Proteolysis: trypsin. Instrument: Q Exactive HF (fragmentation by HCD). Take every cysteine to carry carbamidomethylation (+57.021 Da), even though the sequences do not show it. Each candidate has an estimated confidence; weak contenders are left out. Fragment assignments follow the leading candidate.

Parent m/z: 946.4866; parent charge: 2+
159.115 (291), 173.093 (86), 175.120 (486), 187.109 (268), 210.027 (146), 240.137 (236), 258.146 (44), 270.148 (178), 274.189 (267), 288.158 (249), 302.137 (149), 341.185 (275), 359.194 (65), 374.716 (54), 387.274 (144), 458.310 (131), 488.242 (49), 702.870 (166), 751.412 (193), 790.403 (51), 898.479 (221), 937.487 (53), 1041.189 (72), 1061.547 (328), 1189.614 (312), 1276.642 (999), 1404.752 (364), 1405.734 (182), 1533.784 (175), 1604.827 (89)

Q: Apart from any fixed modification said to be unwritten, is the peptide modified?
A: Negative.

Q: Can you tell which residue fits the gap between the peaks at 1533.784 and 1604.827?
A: Gap: 71.043 | Match: alanine (A) | Residue mass: 71.037

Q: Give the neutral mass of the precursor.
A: (m/z − 1.00728) × 2 = 1890.959 Da.

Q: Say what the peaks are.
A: 159.115 a2, 173.093 int(TA), 175.120 y1, 187.109 b2, 240.137 int(EK-H2O), 258.146 int(EK), 270.148 b3-H2O, 288.158 b3, 302.137 int(TAE), 341.185 b4-H2O, 359.194 b4, 488.242 b5, 702.870 y11^2+, 751.412 y6, 898.479 y7, 937.487 p-H2O^2+, 1061.547 y8, 1189.614 y9, 1276.642 y10, 1404.752 y11, 1533.784 y12, 1604.827 y13

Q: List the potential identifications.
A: SVTAEKSQYFNTFTLR
Certainty: 99%
Next best: nothing close

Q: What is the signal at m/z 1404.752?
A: It is y11 at m/z 1404.752: the last 11 residues (KSQYFNTFTLR), charge 1+.

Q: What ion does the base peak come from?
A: For m/z 1276.642, the assignment is y10: the last 10 residues (SQYFNTFTLR), charge 1+.

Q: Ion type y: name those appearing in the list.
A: y1, y6, y7, y8, y9, y10, y11, y12 and y13.

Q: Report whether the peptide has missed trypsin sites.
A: It contains 1, located after K6.